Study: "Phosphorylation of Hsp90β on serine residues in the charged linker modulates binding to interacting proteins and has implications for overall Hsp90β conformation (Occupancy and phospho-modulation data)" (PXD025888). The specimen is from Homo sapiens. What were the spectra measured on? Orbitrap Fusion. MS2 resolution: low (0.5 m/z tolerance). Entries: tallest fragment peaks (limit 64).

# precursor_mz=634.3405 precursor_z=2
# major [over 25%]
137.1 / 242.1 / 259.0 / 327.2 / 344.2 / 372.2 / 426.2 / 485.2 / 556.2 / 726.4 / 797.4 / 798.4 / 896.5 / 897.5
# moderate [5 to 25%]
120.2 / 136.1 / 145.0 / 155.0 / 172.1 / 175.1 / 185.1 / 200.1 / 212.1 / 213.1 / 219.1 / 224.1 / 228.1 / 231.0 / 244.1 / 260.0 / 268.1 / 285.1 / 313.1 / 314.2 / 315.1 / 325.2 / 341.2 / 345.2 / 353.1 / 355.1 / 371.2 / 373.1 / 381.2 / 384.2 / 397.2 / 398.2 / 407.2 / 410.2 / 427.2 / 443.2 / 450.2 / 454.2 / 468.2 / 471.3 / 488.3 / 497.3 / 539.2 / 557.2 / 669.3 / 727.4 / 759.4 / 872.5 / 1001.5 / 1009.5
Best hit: SGNIVAGIANESK[Label:13C(6)15N(2)], very strong
Elemental formula: C46[13C]6H90N14[15N]2O20 | Theoretical neutral mass: 1266.6659 Da | Matched intensity: 64% | Taxon: Homo sapiens | Observed mass: 1266.666 Da | Residues the ladder does not order: S1-G2
Marked peaks: 137.1: y1-H2O; 145.0: b2; 155.0: y1; 224.1: y2-H2O; 231.0: a3; 242.1: y2; 259.0: b3; 344.2: a4; 353.1: y3-H2O; 355.1: b4-NH3; 371.2: y3; 372.2: b4; 373.1: b4 isotope; 443.2: a5; 454.2: b5-NH3; 468.2: y4-NH3; 471.3: b5; 485.2: y4; 539.2: y5-NH3; 556.2: y5; 557.2: y5 isotope; 669.3: y6; 726.4: y7; 727.4: y7 isotope; 797.4: y8; 798.4: y8 isotope; 896.5: y9